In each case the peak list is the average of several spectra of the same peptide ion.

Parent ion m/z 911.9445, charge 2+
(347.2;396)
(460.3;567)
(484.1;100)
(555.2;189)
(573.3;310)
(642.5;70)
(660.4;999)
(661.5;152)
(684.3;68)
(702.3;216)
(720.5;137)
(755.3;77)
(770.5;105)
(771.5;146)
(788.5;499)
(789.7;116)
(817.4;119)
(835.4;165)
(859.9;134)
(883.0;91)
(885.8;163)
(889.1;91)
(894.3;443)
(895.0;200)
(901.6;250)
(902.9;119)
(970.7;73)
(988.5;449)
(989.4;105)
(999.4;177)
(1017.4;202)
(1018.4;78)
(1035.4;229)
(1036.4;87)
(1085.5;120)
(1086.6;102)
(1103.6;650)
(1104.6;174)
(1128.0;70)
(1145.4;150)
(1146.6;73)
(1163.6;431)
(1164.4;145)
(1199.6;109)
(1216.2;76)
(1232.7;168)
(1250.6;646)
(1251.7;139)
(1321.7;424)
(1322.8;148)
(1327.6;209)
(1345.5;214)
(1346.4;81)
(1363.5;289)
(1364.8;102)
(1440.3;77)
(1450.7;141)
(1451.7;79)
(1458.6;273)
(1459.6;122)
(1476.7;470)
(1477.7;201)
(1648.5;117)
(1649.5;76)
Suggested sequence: ETAAEAFDSLQSILGDR (firm, 99%)
Formula: C77H123N21O30
Theoretical neutral mass: 1821.8745 Da
Explained intensity: 68%
Protein: eIF-2-alpha kinase activator gcn1 (gcn1, Q10105)
Location: 2004-2020
Species: Schizosaccharomyces pombe
Peak labels: y3 (347.2) | y4 (460.3) | y6 (660.4) | y7 (788.5) | y8 (901.6) | y9 (988.5) | y10 (1103.6) | y12 (1321.7) | y13 (1450.7) | b8 (835.4) | b10 (1035.4) | b11 (1163.6) | b14 (1476.7) | y6-H2O (642.5) | y7-H2O (770.5) | y7-NH3 (771.5) | y9-H2O (970.7) | y10-H2O (1085.5) | y11-H2O (1232.7) | b6-H2O (555.2) | b7-H2O (702.3) | b8-H2O (817.4) | b10-H2O (1017.4) | b6 or y5 (573.3) | y11 or b12 (1250.6) | parent-H2O²⁺ (902.9) | y9 13C (989.4) | b10-H2O 13C (1018.4) | b10 13C (1036.4) | y10 13C (1104.6) | b11 13C (1164.4) | y12 13C (1322.8) | y13 13C (1451.7) | b14 13C (1477.7)

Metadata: The origin of the sample is Schizosaccharomyces pombe. Fragment ions were generated by CID. Fragment tolerance: 0.5 m/z.